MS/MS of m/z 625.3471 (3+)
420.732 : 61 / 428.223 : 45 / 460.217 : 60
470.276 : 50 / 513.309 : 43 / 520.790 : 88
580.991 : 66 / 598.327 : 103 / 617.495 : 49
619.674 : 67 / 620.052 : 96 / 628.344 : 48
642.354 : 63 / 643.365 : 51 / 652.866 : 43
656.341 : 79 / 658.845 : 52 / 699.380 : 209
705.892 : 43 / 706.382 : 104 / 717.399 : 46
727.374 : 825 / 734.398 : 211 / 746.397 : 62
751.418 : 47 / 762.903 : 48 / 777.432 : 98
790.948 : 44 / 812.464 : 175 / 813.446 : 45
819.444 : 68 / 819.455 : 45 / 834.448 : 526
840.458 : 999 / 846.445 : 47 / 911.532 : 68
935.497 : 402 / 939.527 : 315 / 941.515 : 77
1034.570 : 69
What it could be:
  (+42.01)-SSSRPVALVTGANKGIGFA (99%)
Modifications: acetylation on the N-terminus
Chemical formula: C82H136N24O26
Monoisotopic mass: 1873.0058 Da
Error: +7.3 ppm
Intensity explained: 82%
Backbone bonds with an ion: 12 of 18
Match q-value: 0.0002
From protein: Carbonyl reductase [NADPH] 1 (Cbr1, P48758)
Location: 2-20
Taxon: Mus musculus
Measured neutral mass: 1873.019 Da
Peak assignments:
ion	m/z
y7	706.382
y8	777.432
y9	834.448
y10	935.497
y11	1034.570
b4	460.217
b6	656.341
b7	727.374
b8	840.458
b8(2+)	420.732
b9	939.527
b9(2+)	470.276
b10(2+)	520.790
b14(2+)	705.892
b15(2+)	734.398
b16(2+)	790.948
b17(2+)	819.455
a6	628.344
a7	699.380
a8	812.464
a9	911.532
prec-17(3+)	619.674
SSRP internal	428.223

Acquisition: The sample was obtained from Mus musculus. Sample conditions: material: liver; extract: endogenous peptide extract. Keep in mind that nobody digested this sample with a protease before measuring it. The experiment used timsTOF HT as its mass spectrometer.